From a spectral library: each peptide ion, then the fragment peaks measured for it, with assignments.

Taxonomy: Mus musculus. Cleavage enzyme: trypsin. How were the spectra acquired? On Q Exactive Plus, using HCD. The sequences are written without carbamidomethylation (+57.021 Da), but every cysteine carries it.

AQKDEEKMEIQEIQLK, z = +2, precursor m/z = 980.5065
147.112 297 y1
183.076 330 b2-NH3
200.102 831 b2
240.133 369
242.150 383 internal IQ
260.197 744 y2
370.244 556 y3-H2O
371.190 239 internal EIQ
371.230 609 y3-NH3
388.255 988 y3
443.224 645 b4
501.339 774 y4
502.216 180 internal KDEE
572.265 496 b5
630.390 504 y5
701.308 647 b6
730.343 314 b12++
741.420 261 y6-NH3
758.443 498 y6
829.402 602 b7
871.529 562 y7
880.958 286 y14++
942.430 284 b8-H2O
960.450 458 b8
971.994 215 parent-NH3++
1000.565 634 y8
1089.484 420 b9
1131.605 999 y9
1202.568 530 b10
1259.703 724 y10
1330.635 332 b11
1373.653 210
1388.749 485 y11
1459.666 504 b12
1517.784 384 y12
1572.759 572 b13
1632.817 629 y13
1634.800 208
1700.821 228 b14
1760.918 221 y14
How sure: 99%